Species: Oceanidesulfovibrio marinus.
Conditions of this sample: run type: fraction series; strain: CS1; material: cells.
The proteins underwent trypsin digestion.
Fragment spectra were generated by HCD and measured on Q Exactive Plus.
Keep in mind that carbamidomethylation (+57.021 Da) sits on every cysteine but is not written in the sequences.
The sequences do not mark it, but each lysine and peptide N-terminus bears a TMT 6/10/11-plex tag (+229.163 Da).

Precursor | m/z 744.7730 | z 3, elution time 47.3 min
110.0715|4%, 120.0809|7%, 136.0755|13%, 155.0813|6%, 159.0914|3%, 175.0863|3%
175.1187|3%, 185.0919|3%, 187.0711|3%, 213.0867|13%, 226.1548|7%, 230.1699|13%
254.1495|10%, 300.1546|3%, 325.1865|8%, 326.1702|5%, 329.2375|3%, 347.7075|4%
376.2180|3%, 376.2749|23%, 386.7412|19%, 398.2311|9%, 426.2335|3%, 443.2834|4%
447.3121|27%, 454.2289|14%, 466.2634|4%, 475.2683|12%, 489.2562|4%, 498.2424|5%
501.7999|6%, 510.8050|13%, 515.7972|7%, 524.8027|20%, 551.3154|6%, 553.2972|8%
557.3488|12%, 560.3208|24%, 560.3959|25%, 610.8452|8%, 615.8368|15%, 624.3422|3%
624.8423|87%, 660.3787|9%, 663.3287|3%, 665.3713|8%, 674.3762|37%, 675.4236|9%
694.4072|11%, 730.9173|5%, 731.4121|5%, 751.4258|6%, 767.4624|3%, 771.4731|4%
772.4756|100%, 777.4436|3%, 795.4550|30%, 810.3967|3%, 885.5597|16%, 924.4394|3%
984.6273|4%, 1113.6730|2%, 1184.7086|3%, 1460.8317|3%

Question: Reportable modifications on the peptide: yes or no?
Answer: None.

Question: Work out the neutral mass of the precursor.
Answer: Result 2231.297 Da; calc: (m/z − 1.00728) × 3.

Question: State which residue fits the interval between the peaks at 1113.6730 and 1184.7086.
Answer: Gap of 71.0356 observed, consistent with residue mass 71.0371 for alanine (A).

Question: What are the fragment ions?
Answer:
y1+ +K: 376.2749
y2+ +A: 447.3121
y3+ +I: 560.3959
y4+ +D: 675.4236
y5+ +P: 772.4756
y5++: 386.7412
y6+ +L: 885.5597
y6++: 443.2834
y7+ +V: 984.6273
y8+ +E: 1113.6730
y9+ +A: 1184.7086
b1+ +V: 329.2375
b3+ +LD: 557.3488
b4+ +H: 694.4072
b4++: 347.7075
b5+ +T: 795.4550
b5++: 398.2311
b7++ +PG: 475.2683
b8++ +V: 524.8027
b9++ +A: 560.3208
b10++ +E: 624.8423
b11++ +V: 674.3762
b12+ +L: 1460.8317
b12++: 730.9173
b5-H2O+: 777.4436
b7-H2O++: 466.2634
b8-H2O++: 515.7972
b9-H2O++: 551.3154
b10-H2O++: 615.8368
b11-H2O++: 665.3713
a5+: 767.4624
int. PG: 155.0813
int. PD-CO: 185.0919
int. PD: 213.0867
int. PGV: 254.1495
int. VAE: 300.1546
int. PGVA: 325.1865
int. LPD: 326.1702
int. PGVAE: 454.2289
int. PGVAEV: 553.2972
immonium H: 110.0715
intact tag: 230.1699

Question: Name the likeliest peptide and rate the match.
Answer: VLDHTPGVAEVLPDIAK
Certainty: confident, 99%

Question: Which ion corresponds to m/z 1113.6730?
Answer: Peak m/z 1113.6730 -> y8+: the last 8 residues (EVLPDIAK), charge 1+.

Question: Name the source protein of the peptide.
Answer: Alpha-hydroxy-acid oxidizing protein (DQK91_10470, A0A6P1ZJ81), residues 240 to 256; it is shared, with other genes numbering 1.

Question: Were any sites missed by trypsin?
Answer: No missed cleavages.

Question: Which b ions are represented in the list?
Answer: b1, b3, b4, b5, b7, b8, b9, b10, b11 and b12.